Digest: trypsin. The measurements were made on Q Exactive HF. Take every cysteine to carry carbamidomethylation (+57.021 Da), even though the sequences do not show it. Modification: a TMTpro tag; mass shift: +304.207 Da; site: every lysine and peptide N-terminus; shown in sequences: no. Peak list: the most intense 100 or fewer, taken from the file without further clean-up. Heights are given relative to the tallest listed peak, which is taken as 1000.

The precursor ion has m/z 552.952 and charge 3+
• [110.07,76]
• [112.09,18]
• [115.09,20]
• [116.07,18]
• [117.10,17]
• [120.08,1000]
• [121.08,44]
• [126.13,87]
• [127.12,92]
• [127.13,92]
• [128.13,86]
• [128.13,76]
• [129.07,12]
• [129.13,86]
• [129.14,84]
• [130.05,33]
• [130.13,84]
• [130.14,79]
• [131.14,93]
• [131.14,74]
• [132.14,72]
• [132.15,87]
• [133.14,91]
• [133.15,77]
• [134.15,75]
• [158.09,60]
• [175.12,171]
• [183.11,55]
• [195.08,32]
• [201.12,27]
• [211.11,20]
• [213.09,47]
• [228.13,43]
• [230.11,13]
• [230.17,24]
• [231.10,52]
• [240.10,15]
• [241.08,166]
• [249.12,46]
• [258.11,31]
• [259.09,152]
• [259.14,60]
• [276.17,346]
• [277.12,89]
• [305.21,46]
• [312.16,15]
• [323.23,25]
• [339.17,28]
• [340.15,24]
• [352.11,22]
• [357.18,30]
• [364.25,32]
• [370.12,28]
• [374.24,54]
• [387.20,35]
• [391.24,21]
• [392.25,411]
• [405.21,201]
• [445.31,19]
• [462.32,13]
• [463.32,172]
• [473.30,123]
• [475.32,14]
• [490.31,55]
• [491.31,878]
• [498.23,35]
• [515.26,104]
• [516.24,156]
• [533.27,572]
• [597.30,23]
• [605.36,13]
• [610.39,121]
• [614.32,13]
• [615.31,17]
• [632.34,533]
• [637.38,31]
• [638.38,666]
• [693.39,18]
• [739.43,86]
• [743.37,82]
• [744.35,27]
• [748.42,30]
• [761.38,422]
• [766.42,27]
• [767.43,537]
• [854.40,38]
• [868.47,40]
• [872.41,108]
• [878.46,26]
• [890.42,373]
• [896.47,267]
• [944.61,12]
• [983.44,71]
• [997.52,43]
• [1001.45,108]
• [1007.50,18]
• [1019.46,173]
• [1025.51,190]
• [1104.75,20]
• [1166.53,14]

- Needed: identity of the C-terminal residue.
  R = arginine.

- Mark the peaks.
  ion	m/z
y1 +R	175.12
y2 +T	276.17
y3 +E	405.21
y4 +Q	533.27
y5 +V	632.34
y6 +E	761.38
y7 +E	890.42
y8 +E	1019.46
y9 +F	1166.53
b1 +S	392.25
b2 +V	491.31
b3 +F	638.38
b4 +E	767.43
b5 +E	896.47
b6 +E	1025.51
y1-NH3	158.09
y2-NH3	259.14
y3-H2O	387.20
y4-H2O	515.26
y4-NH3	516.24
y5-H2O	614.32
y5-NH3	615.31
y6-H2O	743.37
y6-NH3	744.35
y7-H2O	872.41
y8-H2O	1001.45
b2-H2O	473.30
b5-H2O	878.46
b6-H2O	1007.50
a1	364.25
a2	463.32
a3	610.39
a4	739.43
a5	868.47
a6	997.52
int(ET-H2O)	213.09
int(VQ)	228.13
int(QE-CO)	230.11
int(ET)	231.10
int(QE-H2O)	240.10
int(EE-H2O)	241.08
int(FE-CO)	249.12
int(QE)	258.11
int(EE)	259.09
int(FE)	277.12
int(EVQ-H2O)	339.17
int(EVQ)	357.18
Imm-R-NH3	112.09
Imm-F	120.08
intact tag	305.21
reporter ion	126.13
reporter ion	127.12
reporter ion	127.13
reporter ion	128.13
reporter ion	128.13
reporter ion	129.13
reporter ion	129.14
reporter ion	130.13
reporter ion	130.14
reporter ion	131.14
reporter ion	131.14
reporter ion	132.14
reporter ion	132.15
reporter ion	133.14
reporter ion	133.15
reporter ion	134.15
Imm-F isotope	121.08

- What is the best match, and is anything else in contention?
  #1 SVFEEEVQETR (99%)

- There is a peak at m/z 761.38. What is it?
  For m/z 761.38, the assignment is y6: the last 6 residues (EVQETR), charge 1+.

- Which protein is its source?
  Lamin B2 (Lmnb2, D3ZLC1), residues 220 to 230.

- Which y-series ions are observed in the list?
  y1, y2, y3, y4, y5, y6, y7, y8 and y9.